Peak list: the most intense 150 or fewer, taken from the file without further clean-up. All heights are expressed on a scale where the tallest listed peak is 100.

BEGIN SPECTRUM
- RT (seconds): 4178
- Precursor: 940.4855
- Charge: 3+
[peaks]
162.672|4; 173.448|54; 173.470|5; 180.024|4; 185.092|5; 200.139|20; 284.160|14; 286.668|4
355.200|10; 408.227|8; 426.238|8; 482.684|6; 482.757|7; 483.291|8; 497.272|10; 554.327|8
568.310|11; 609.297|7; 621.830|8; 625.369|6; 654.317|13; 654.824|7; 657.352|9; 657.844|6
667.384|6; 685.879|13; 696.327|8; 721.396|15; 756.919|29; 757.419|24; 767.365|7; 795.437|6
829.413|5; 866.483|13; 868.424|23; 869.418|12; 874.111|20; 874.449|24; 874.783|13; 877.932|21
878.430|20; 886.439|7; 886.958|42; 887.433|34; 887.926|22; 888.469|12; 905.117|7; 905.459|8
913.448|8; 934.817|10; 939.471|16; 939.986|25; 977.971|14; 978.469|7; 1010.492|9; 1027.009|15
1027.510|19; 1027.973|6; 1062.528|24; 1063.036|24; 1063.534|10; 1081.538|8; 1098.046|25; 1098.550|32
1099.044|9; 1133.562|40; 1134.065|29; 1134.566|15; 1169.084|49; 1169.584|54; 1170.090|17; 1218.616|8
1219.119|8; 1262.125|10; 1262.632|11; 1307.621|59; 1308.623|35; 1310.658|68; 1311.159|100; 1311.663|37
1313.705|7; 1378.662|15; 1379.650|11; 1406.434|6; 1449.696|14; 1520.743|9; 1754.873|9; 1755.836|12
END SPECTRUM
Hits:
1. AKPSVAAAAVQAPHAAAPEAAATASSPYSR (99%)
Modifications: none
Molecular formula: C122H195N37O40
Theoretical neutral mass: 2818.4362 Da
Error: -0.5 ppm
Share of listed intensity explained: 74%
Bonds covered: 21 of 29
Source protein: Cell division protein FtsZ (ftsZ, A0A3E2VF26)
Location: 336-365
Organism: Enterocloster citroniae
Order taken from the database: A1-K2, V10-Q11, P18-E19, S26-R30
Marked peaks:
- 1311.159: y28^2 M+1
- 1310.658: y28^2
- 1307.621: y13
- 1169.584: y25^2 M+1
- 1169.084: y25^2
- 1133.562: y24^2
- 1311.663: y28^2 M+2
- 1308.623: y13 M+1
- 1098.550: y23^2 M+1
- 756.919: b17^2
- 1134.065: y24^2 M+1
- 1098.046: y23^2
- 1062.528: y22^2
- 1063.036: y22^2 M+1
- 874.449: y28^3 M+1
- 757.419: b17^2 M+1
- 868.424: y8
- 877.932: y18^2
- 878.430: y18^2 M+1
- 200.139: b2
- 874.111: y28^3
- 1027.510: y21^2 M+1
- 1170.090: y25^2 M+2
- 1378.662: y14
- 721.396: b16^2
- 1027.009: y21^2
- 1134.566: y24^2 M+2
- 284.160: internal PSV
- 1449.696: y15
- 874.783: y28^3 M+2
- 654.317: y13^2
- 685.879: b15^2
- 1262.632: y27^2 M+1
- 355.200: internal PSVA
- 1063.534: y22^2 M+2
- 1262.125: y27^2
- 497.272: internal PSVAAA
- 934.817: precursor-NH3^3
- 1010.492: y10
- 1754.873: y18
- 1099.044: y23^2 M+2
- 1520.743: y16
- 483.291: b5
- 426.238: internal PSVAA
- 554.327: b6
- 913.448: y19^2
- 1081.538: y11
- 1219.119: y26^2 M+1
- 696.327: y6
- 1218.616: y26^2
- 654.824: y13^2 M+1
- 609.297: y5
- 767.365: y7
- 625.369: b7
- 829.413: y17^2
- 185.092: internal PS

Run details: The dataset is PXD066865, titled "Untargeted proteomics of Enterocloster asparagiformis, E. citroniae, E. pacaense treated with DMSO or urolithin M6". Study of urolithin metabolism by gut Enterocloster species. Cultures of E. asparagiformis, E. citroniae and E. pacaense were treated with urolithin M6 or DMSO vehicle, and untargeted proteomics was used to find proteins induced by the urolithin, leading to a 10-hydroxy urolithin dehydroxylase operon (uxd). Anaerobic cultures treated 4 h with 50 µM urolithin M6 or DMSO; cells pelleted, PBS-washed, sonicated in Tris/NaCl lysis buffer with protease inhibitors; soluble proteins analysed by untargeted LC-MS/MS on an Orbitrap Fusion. The sample: material: cell lysate; treatment: vehicle (DMSO); time: 4 h. Peptides were generated by digestion with trypsin. Instrument for these spectra: Orbitrap Fusion.